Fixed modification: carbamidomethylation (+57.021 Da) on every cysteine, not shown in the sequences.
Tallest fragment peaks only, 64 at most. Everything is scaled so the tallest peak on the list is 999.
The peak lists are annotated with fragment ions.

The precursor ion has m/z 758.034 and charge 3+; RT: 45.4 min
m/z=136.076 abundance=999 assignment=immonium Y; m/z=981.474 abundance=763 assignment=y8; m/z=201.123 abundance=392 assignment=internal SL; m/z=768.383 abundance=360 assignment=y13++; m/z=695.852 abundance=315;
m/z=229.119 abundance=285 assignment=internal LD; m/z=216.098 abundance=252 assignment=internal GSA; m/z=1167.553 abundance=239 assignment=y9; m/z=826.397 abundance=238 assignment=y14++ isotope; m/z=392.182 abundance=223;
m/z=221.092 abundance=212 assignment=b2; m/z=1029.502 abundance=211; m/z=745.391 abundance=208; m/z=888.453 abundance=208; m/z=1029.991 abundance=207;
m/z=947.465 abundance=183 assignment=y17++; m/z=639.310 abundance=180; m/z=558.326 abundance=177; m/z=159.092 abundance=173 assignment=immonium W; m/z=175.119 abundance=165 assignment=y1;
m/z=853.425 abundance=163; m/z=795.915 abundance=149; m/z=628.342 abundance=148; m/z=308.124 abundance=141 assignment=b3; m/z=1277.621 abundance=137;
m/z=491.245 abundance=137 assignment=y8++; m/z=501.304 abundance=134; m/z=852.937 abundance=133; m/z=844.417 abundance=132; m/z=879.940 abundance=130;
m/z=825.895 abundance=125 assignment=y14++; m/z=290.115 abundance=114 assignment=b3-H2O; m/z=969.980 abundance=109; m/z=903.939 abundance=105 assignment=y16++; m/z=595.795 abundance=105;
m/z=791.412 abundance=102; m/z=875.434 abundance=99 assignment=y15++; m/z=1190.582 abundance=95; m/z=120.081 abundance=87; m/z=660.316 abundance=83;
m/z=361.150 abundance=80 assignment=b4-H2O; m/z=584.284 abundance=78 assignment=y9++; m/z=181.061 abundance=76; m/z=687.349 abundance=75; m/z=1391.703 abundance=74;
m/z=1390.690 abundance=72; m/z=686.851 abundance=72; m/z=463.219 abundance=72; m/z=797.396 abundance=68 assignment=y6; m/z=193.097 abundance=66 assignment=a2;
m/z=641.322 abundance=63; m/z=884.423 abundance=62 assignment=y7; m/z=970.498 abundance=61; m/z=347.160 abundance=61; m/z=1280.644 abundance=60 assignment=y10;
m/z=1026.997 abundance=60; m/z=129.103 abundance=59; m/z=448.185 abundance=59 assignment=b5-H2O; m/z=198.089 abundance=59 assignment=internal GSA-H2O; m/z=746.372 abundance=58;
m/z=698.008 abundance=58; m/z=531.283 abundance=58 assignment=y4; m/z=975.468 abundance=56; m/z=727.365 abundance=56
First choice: YGSASGVDPASLWPSHEQLDR
Confidence: 90%
Other possibilities: -
Modified residues: none
Formula: C99H146N28O34
Calculated monoisotopic mass: 2271.0556 Da
Matched intensity: 56%
Bond coverage: 14 of 20
Stretches of unproven order: Y1-G2, P9-S11, H16-E17, Q18-D20

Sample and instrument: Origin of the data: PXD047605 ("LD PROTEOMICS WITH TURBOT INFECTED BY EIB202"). The sample is from Scophthalmus maximus. Recorded for this sample: material: liver lipid droplets; time: 48 hours post-injection; treatment: PBS injection (control). Digestion protease: trypsin. Acquisition: HCD on Q Exactive HF.